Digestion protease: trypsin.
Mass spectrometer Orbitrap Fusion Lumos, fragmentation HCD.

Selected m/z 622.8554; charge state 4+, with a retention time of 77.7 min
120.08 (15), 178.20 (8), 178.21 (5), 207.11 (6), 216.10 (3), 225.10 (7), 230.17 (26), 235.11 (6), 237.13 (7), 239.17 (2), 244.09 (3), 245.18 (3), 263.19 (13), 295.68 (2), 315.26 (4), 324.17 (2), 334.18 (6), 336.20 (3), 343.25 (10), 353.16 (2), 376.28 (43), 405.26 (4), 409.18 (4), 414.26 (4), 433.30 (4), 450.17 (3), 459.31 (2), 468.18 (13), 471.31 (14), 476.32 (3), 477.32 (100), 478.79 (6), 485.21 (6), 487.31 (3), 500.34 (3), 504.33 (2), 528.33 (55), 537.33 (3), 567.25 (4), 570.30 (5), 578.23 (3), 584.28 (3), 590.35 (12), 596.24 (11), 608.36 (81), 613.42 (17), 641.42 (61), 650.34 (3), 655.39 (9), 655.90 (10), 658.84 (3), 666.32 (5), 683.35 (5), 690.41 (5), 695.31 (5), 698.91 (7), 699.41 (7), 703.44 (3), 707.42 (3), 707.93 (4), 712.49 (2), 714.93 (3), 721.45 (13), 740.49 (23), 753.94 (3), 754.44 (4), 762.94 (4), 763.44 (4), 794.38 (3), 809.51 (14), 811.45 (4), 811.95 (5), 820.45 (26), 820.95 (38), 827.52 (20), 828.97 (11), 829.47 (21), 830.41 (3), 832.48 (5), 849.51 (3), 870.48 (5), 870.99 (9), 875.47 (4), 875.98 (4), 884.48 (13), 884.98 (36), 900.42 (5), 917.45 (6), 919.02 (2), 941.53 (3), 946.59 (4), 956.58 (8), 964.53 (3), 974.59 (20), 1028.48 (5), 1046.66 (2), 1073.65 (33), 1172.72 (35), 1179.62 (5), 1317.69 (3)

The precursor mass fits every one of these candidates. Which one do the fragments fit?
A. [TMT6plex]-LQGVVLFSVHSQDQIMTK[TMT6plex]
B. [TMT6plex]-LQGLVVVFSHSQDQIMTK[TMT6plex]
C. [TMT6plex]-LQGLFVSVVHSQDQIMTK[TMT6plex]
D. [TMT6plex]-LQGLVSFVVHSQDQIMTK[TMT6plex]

Option D.

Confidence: 99%
Peak assignments:
477.32: y2
608.36: y3
641.42: b4
528.33: b3
376.28: y1
820.95: b13++ iso1
1172.72: b9
1073.65: b8
230.17: whole tag
820.45: b13++
740.49: b5
827.52: b6
974.59: b7
613.42: a4
120.08: Imm-F
809.51: b6-H2O
471.31: b2
721.45: y4
884.48: b14++
468.18: internal HSQD
590.35: y3-H2O
343.25: b1
655.90: b10++ iso1
655.39: b10++
956.58: b7-H2O
699.41: b11++ iso1
225.10: internal HS
237.13: internal VH
698.91: b11++
207.11: internal SF-CO
334.18: internal VSF
235.11: internal SF
1179.62: y8
832.48: y5-NH3
811.95: b13-H2O++ iso1
875.98: b14-NH3++
763.44: b12++ iso1
754.44: b12-H2O++ iso1
762.94: b12++
315.26: a1
946.59: a7
811.45: b13-H2O++
875.47: b14-H2O++
500.34: a3
216.10: internal SQ
753.94: b12-H2O++
244.09: internal QD
336.20: internal VVH
849.51: y5
964.53: y6
658.84: y9++
703.44: y4-H2O
324.17: internal VHS
295.68: y3-H2O++
712.49: a5
459.31: y2-H2O
353.16: internal HSQ
239.17: y2++